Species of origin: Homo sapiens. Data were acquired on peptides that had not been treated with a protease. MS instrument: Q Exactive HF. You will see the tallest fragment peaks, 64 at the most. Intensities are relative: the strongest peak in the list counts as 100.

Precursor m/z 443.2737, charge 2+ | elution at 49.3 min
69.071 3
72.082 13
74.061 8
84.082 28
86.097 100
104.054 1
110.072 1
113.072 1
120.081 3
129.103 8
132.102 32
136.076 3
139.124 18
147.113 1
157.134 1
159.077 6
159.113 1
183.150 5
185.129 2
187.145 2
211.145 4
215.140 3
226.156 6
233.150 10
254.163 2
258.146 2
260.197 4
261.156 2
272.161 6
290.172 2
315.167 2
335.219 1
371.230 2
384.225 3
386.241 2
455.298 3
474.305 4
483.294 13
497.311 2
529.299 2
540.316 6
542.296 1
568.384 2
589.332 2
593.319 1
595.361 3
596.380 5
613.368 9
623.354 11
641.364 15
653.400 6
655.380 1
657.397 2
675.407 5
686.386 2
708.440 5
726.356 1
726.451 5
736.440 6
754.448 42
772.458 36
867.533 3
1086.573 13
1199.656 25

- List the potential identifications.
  {"IPKSAVGTL": 0.99}

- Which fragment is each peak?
  m/z 72.082: Imm-V
m/z 74.061: Imm-T
m/z 84.082: Imm-K-NH3
m/z 86.097: Imm-L/I
m/z 132.102: y1
m/z 159.077: int(SA)
m/z 183.150: a2
m/z 211.145: b2
m/z 215.140: y2-H2O
m/z 233.150: y2
m/z 258.146: int(SAV)
m/z 272.161: y3-H2O
m/z 290.172: y3
m/z 315.167: int(SAVG)
m/z 371.230: y4-H2O
m/z 384.225: int(PKSA)
m/z 386.241: int(KSAV)
m/z 483.294: int(PKSAV)
m/z 497.311: b5
m/z 529.299: y6-H2O
m/z 540.316: int(PKSAVG)
m/z 568.384: a6
m/z 596.380: b6
m/z 653.400: b7
m/z 657.397: y7-H2O
m/z 675.407: y7
m/z 726.451: a8
m/z 736.440: b8-H2O
m/z 754.448: b8
m/z 772.458: y8
Probable second peptide in the scan: KPRYPPDSVRL/3 at m/z 443.25, with b2 226.156, y4 474.305, y5 589.332, y6 686.386, y10 1199.656